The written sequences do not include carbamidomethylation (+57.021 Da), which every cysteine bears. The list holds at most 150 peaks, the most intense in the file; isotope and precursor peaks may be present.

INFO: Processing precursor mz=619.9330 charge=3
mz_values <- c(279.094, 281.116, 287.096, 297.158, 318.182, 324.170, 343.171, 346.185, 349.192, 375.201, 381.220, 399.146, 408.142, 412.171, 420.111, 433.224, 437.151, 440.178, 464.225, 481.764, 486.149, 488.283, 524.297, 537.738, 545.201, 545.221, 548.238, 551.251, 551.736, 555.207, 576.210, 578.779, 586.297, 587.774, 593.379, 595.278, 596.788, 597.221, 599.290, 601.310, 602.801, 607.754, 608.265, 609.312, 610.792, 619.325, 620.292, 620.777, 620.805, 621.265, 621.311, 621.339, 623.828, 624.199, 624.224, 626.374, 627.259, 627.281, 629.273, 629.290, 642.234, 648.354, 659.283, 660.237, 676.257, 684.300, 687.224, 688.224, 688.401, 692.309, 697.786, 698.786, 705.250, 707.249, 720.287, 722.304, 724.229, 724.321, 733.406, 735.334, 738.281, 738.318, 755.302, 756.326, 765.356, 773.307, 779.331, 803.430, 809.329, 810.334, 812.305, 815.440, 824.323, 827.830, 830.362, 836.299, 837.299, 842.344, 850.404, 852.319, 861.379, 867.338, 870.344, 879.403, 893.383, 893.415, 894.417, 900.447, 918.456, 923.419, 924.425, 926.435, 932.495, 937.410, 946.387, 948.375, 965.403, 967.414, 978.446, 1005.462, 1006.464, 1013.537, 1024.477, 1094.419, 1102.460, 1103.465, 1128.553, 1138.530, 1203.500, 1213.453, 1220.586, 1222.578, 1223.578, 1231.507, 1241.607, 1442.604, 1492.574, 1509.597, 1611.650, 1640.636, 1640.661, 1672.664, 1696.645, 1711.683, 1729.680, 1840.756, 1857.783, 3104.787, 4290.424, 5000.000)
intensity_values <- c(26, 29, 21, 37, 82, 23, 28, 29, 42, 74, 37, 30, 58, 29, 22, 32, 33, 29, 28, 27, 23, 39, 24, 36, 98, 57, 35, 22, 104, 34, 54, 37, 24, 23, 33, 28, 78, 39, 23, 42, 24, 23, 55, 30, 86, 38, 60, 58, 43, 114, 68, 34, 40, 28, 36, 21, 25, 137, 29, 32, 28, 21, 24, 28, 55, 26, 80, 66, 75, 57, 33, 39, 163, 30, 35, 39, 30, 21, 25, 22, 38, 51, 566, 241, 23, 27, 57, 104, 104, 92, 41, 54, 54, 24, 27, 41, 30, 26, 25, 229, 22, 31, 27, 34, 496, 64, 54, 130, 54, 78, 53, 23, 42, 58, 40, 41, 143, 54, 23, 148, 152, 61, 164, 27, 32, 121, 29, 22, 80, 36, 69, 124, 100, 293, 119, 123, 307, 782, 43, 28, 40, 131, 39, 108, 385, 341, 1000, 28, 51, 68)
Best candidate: KGDDCEFLHEYDMAK
Match confidence: high
Could also be: none close
Intensity explained: 52%
Cleavages seen: 14 of 14
Ions assigned: [(349.19, "y3"), (399.15, "b4-NH3"), (408.14, "int(EYD)"), (437.15, "int(CEF)"), (464.23, "y4"), (545.20, "int(HEYD)"), (551.74, "b9(2+)"), (576.21, "b5"), (607.75, "b10-NH3(2+)"), (627.28, "y5"), (697.79, "b11(2+)"), (705.25, "b6"), (738.32, "y6-H2O"), (755.30, "b12(2+)"), (756.33, "y6"), (779.33, "y12(2+)"), (812.31, "b13-NH3(2+)"), (824.32, "a7"), (827.83, "y13-H2O(2+)"), (852.32, "b7"), (893.38, "y7"), (937.41, "a8"), (948.38, "b8-NH3"), (965.40, "b8"), (1006.46, "y8"), (1102.46, "b9"), (1231.51, "b10"), (1442.60, "y11"), (1492.57, "b12-NH3"), (1509.60, "b12"), (1640.64, "b13"), (1672.66, "y13"), (1711.68, "b14"), (1729.68, "y14"), (1857.78, "p")]

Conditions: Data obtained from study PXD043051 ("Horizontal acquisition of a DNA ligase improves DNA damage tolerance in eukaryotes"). Sampled organism(s): Adineta vaga. Sample details: material: whole animal soluble protein extract. Proteins were proteolysed with trypsin. Acquired on timsTOF Pro.